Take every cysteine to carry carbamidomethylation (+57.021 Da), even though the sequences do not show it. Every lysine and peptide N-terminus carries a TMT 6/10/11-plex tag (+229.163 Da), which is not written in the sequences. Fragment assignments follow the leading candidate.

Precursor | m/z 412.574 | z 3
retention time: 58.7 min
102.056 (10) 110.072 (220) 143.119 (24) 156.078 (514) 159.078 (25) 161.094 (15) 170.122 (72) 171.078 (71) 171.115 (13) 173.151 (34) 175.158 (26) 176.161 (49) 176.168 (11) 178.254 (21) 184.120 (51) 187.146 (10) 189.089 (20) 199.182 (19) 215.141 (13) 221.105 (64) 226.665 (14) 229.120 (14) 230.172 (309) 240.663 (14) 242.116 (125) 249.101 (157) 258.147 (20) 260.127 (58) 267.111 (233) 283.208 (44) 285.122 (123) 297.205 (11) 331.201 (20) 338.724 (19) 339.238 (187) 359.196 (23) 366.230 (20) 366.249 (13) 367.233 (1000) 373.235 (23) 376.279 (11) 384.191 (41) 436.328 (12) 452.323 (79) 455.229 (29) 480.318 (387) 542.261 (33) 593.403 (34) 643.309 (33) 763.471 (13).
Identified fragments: {"102.06": "imm. E", "110.07": "imm. H", "143.12": "internal-AV-CO", "156.08": "y1", "159.08": "internal-SA", "161.09": "internal-TS-CO", "171.08": "internal-TS-H2O", "171.12": "internal-AV", "184.12": "b1 2+", "187.15": "internal-IT-CO", "189.09": "internal-TS", "215.14": "internal-IT", "229.12": "internal-VE", "230.17": "intact tag", "240.66": "b2 2+", "242.12": "internal-TSA-H2O", "258.15": "internal-SAV", "260.13": "internal-TSA", "267.11": "y2-H2O", "285.12": "y2", "297.21": "b3 2+", "338.72": "b4-H2O 2+", "339.24": "a1", "359.20": "internal-TSAV", "367.23": "b1", "384.19": "y3", "452.32": "a2", "455.23": "y4", "480.32": "b2", "542.26": "y5", "593.40": "b3", "643.31": "y6", "763.47": "b5-H2O"}
Proposed peptide: HIITSAVEH
Estimated confidence: almost certain, 99%
Alternatives: n/a
Mods: only the fixed ones; Chemical formula: C52[13C]4H91N14[15N]O16; Monoisotopic mass: 1234.6873 Da; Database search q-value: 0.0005; From protein: Cysteine desulfurase IscS (iscS, B8FQR1); Organism: Desulfitobacterium hafniense; Observed mass: 1234.700 Da

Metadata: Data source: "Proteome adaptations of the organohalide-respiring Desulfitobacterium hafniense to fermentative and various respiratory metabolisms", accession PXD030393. In terms of species, the sample is from Desulfitobacterium hafniense DCB-2. The sample: strain: DCB-2; material: cells; extract: OFF-Gel peptide fraction; fraction: 08. Enzyme used for proteolysis: trypsin. Mass spectrometer Orbitrap Fusion Lumos, fragmentation HCD.